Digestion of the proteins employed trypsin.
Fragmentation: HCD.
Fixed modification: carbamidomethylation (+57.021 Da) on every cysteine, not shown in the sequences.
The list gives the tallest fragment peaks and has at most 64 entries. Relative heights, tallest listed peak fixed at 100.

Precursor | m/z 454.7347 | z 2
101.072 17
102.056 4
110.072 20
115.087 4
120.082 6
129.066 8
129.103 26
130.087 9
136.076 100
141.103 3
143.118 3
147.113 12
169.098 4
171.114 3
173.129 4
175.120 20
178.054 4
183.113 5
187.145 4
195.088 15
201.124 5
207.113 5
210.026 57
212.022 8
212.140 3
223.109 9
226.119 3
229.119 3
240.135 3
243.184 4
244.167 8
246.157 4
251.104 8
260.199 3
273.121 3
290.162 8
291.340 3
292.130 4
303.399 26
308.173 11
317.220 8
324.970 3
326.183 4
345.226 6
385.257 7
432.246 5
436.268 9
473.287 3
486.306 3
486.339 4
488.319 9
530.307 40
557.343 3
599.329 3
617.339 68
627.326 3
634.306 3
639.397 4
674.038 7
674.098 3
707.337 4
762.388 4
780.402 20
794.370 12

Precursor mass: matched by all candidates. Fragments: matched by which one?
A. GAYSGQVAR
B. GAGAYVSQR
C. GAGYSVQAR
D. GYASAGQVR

Chosen: A (GAYSGQVAR).

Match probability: 99%
Explained peaks: Y immonium 136.076; y6 617.339; y5 530.307; y1 175.120; y7 780.402; a2 101.072; int. YS-CO 223.109; b2 129.066; int. YS 251.104; y3 345.226; y2 246.157; b3 292.130; y7-H2O 762.388; int. VA-CO 143.118; y6-H2O 599.329; int. SGQ 273.121; int. VA 171.114; y4 473.287